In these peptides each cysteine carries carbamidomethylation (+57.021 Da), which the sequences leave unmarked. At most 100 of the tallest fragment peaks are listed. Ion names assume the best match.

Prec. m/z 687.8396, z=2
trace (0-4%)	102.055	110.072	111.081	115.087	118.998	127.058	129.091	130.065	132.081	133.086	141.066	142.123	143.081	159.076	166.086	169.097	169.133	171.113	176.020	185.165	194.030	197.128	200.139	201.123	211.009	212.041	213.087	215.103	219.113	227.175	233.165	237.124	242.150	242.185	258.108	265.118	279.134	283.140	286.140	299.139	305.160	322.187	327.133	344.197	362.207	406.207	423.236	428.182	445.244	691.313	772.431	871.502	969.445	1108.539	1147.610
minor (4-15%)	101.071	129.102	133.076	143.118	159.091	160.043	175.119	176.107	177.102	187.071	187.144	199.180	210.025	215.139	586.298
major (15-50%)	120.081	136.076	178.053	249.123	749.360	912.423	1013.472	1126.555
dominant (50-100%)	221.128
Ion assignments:
175.119	y1
322.187	y2
423.236	y3
586.298	y4
749.360	y5
912.423	y6
1013.472	y7
1126.555	y8
249.123	b2
362.207	b3
305.160	y2-NH3
406.207	y3-NH3
1108.539	y8-H2O
344.197	b3-H2O
445.244	b4-H2O
221.128	a2
187.144	int. LT-CO
197.128	int. LT-H2O
215.139	int. LT
237.124	int. TY-CO
265.118	int. TY
299.139	int. YY-CO
327.133	int. YY
428.182	int. TYY
120.081	Imm-F
136.076	Imm-Y
Top hit: TFLTYYYTFR
Confidence: 99%
Mods: none
Matched intensity: 64%
Cleavages seen: 8 of 9
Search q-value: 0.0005
Measured neutral mass: 1373.665 Da
Order taken from the database: T1-F2

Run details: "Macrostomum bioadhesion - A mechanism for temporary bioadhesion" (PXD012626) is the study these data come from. This sample is of Macrostomum lignano origin. Experimental condition: strain: DV1; material: adhesive footprints. Digestion was done with trypsin. Acquisition: HCD on Q Exactive.